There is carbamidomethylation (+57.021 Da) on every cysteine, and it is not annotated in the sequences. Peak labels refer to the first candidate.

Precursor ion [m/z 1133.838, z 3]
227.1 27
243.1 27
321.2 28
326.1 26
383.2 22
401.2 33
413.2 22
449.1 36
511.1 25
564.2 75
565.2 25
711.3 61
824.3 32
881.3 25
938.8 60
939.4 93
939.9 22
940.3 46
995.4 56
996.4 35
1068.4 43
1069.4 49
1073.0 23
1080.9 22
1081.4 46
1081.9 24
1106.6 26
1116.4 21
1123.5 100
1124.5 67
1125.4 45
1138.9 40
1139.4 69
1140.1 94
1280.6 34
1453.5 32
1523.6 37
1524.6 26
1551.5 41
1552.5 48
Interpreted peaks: 321.2 = y3 +SSK | 449.1 = y4 +Q | 564.2 = y5 +D | 711.3 = y6 +F | 824.3 = y7 +L | 413.2 = y7++ | 939.4 = y8 +D | 1068.4 = y9 +E | 1551.5 = y13 | 938.8 = y16++ +PEV | 1139.4 = y20++ | 243.1 = b2 +EL | 995.4 = b9 | 1123.5 = b10 +Q | 1523.6 = b14 | 1453.5 = y13-H3PO4 | 881.3 = y15-H2O++ | 1106.6 = b10-NH3 | 1081.9 = y19-NH3++ or y19-H2O++ | 565.2 = y5 M+1 | 996.4 = b9 M+1 | 1124.5 = b10 M+1 | 1524.6 = b14 M+1
Best match: ELLEEGPQVQPSSEPEVSS[+79.9663]TQEDLFDQSSK (prob. 0.50); or ELLEEGPQVQPSSEPEVS[+79.9663]STQEDLFDQSSK (prob. 0.25); or ELLEEGPQVQPSSEPEVSST[+79.9663]QEDLFDQSSK (prob. 0.10)
These differ only in where the modification sits.

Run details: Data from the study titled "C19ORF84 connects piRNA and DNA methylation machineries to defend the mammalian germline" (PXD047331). Sample species: Mus musculus. Protease used: trypsin. Setup: Orbitrap Fusion Lumos, HCD. The fragment scans are low resolution (about ±0.5 m/z).